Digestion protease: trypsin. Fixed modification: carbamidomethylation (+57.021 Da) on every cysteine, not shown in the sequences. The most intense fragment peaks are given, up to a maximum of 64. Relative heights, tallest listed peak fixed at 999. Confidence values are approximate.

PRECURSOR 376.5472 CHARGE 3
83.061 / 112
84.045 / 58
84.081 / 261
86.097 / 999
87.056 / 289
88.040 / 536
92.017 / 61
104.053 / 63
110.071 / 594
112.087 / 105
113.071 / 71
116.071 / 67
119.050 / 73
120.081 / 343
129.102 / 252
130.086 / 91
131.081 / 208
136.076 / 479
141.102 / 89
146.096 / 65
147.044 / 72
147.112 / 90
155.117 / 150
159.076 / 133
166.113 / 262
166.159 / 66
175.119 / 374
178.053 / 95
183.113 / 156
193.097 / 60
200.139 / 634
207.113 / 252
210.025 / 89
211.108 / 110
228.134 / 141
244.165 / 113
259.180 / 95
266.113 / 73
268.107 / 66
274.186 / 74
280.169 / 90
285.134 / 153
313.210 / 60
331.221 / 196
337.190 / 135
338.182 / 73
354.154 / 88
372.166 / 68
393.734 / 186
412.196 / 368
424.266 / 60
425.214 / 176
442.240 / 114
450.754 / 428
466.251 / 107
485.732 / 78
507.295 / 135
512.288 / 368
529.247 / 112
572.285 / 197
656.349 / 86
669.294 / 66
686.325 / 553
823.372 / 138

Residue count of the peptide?
9 residues in total.

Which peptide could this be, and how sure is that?
* NLNLNLDRR (firm, 99%)

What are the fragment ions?
175.119 (y1+); 331.221 (y2+); 166.113 (y2++); 280.169 (y4++); 337.190 (y5++); 393.734 (y6++); 450.754 (y7++); 507.295 (y8++); 228.134 (b2+); 313.210 (y2-H2O+); 656.349 (y5-NH3+); 442.240 (y7-NH3++); 211.108 (b2-NH3+); 87.056 (a1+); 200.139 (a2+); 86.097 (imm(L/I)); 88.040 (imm(D)); 112.087 (imm(R-NH3))

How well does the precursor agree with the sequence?
Expected m/z 376.5475; deviation -0.8 ppm.

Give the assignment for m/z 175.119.
m/z 175.119 corresponds to y1+, i.e. the last residue (R), charge 1+.